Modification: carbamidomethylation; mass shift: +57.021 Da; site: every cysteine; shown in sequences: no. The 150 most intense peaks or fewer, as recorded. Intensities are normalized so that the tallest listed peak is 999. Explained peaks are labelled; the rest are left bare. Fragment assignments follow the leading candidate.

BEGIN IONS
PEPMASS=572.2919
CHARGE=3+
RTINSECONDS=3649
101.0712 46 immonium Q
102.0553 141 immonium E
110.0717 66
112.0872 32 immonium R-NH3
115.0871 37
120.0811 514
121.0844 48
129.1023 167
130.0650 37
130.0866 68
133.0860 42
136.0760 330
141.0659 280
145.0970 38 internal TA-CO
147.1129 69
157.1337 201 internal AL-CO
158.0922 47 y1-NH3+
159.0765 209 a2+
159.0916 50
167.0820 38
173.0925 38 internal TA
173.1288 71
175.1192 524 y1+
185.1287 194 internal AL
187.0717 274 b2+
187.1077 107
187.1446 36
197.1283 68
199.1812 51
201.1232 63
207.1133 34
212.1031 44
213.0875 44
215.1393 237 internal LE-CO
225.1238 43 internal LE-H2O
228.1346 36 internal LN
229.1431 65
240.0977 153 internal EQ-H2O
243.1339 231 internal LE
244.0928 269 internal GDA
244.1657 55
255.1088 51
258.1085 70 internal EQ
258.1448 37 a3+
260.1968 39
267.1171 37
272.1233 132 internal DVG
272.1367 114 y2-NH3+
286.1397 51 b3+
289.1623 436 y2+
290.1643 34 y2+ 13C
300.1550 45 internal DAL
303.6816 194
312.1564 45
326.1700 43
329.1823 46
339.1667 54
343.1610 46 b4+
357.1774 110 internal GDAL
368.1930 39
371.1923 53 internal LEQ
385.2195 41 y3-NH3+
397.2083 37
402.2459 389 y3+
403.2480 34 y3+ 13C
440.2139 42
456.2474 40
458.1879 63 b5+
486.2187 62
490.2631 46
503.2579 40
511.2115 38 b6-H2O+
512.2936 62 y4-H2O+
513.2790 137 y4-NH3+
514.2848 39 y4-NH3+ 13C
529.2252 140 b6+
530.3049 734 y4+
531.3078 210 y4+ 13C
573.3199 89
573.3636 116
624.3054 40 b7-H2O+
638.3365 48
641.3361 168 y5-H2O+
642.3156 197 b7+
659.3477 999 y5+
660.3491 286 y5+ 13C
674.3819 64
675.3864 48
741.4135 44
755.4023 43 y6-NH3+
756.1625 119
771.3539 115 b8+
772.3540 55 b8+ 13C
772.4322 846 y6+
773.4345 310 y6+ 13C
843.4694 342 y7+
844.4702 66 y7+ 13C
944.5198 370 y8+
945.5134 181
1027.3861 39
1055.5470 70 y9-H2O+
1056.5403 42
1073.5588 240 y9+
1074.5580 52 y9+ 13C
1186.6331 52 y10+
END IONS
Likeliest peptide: ADVGDALETALEQLNR
Reliability: secure
Mods: none | Formula: C71H119N21O28 | Mass error: +0.3 ppm | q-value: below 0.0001 | Protein match: Chondroitin sulfate glucuronyltransferase (CHPF2, Q9P2E5) | Position in protein: 401-416 | Taxon: Homo sapiens | Order not fixed by the main ion series: A1-D2

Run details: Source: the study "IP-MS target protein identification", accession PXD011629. Antibody cross-linked to CNBr-activated Sepharose 4B, pull-down from membrane or nuclear extracts; target band excised from Coomassie-stained SDS-PAGE, in-gel digested; LC-MS/MS on Q Exactive or LTQ Orbitrap Velos. The sample: material: SDS-PAGE gel band of immunoprecipitate; treatment: immunoprecipitation with monoclonal antibody; extract: antibody pull-down, in-gel digest. Cleavage enzyme: trypsin. MS2 fragmentation method: HCD.